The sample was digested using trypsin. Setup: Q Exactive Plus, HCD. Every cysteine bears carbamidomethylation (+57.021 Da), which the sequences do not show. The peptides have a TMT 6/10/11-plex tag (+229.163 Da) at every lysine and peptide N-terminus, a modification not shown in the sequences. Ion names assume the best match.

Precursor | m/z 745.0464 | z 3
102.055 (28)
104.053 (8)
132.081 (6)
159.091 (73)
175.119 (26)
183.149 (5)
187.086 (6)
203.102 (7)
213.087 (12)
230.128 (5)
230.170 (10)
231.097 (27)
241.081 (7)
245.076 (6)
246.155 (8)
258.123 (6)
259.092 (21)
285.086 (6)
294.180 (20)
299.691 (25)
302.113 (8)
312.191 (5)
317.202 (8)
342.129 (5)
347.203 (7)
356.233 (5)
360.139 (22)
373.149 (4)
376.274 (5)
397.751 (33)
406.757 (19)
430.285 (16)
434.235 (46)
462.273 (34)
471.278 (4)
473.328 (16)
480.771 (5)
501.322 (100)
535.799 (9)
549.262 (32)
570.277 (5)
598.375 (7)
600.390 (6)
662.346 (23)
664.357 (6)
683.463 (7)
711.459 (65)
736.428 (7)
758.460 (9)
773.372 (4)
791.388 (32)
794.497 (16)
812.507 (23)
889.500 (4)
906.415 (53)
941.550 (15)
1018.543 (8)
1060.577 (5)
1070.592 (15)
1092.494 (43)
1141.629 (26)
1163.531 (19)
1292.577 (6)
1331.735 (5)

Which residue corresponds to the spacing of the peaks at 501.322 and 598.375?
Spacing 97.053 -> proline (P), residue mass 97.053.

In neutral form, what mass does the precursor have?
2232.117 Da = 3 × (m/z − 1.00728).

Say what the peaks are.
175.119: y1 +R; 246.155: y2 +A; 347.203: y3 +T; 434.235: y4 +S; 549.262: y5 +D; 662.346: y6 +I; 791.388: y7 +E; 906.415: y8 +D; 1092.494: y9 +W; 1163.531: y10 +A; 1292.577: y11 +E; 317.202: b1 +S; 430.285: b2 +L; 501.322: b3 +A; 598.375: b4 +P; 711.459: b5 +I; 812.507: b6 +T; 941.550: b7 +E; 1070.592: b8 +E; 1141.629: b9 +A; 773.372: y7-H2O; 794.497: b6-H2O; 473.328: a3; 683.463: a5; 203.102: int. TE-CO; 213.087: int. TE-H2O; 230.128: int. AW-CO; 231.097: int. TE; 241.081: int. EE-H2O; 245.076: int. DE; 258.123: int. AW; 259.092: int. EE; 294.180: int. PIT-H2O; 302.113: int. WD; 312.191: int. PIT; 342.129: int. TEE-H2O; 360.139: int. TEE; 373.149: int. AWD; 570.277: int. PITEE; 102.055: imm(E); 159.091: imm(W); 230.170: tag ion

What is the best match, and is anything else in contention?
SLAPITEEAWDEIDSTAR
Posterior probability: 99%

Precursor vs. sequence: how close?
Theoretical m/z = 745.0444, thus error = +2.7 ppm.